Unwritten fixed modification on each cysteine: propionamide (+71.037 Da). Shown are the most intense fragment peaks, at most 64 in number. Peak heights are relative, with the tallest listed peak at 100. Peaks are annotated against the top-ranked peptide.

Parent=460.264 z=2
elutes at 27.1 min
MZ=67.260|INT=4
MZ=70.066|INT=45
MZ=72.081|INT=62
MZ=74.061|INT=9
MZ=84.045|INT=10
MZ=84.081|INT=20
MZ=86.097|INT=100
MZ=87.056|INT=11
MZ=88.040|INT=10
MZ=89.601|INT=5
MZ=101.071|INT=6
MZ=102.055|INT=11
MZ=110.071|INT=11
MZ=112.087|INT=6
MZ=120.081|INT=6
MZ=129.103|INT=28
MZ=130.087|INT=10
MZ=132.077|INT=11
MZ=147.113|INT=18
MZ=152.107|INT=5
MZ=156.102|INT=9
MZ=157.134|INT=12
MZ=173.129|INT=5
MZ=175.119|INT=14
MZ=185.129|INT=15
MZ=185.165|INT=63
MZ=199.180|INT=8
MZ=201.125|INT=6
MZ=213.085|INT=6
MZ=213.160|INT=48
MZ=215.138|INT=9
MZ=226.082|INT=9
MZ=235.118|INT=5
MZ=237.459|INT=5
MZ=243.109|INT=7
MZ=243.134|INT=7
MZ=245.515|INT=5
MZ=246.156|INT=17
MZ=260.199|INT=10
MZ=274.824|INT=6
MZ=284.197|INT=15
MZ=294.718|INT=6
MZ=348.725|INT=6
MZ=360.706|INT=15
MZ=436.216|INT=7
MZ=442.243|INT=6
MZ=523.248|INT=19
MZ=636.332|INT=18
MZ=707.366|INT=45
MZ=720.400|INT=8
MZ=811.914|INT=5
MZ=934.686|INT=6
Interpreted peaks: y1+ +R = 175.119 | y4+ +SSS = 436.216 | y5+ +S = 523.248 | y6+ +L = 636.332 | y7+ +A = 707.366 | b2+ +VL = 213.160 | b3+ +A = 284.197 | a2+ = 185.165 | internal LA-CO = 157.134 | internal LS-CO = 173.129 | internal LA = 185.129 | internal LS = 201.125 | imm. V = 72.081 | imm. L/I = 86.097 | imm. R-NH3 = 112.087
Peptide matches:
1) VLALSSSSR (99%)
Modified residues: none; Bond coverage: 5 of 8; Source protein: ATP-binding cassette sub-family C member 6 (ABCC6, G5E626); Neutral mass: 918.513 Da; Residues the ladder does not order: V1-L2

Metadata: The biological source of the sample is Bos taurus. Sample conditions: strain: German Holstein; material: kidney cortex and medulla; medium: total mixed ration, 15% crude protein. The peptides result from digestion with trypsin. Analysis was carried out on Q Exactive HF.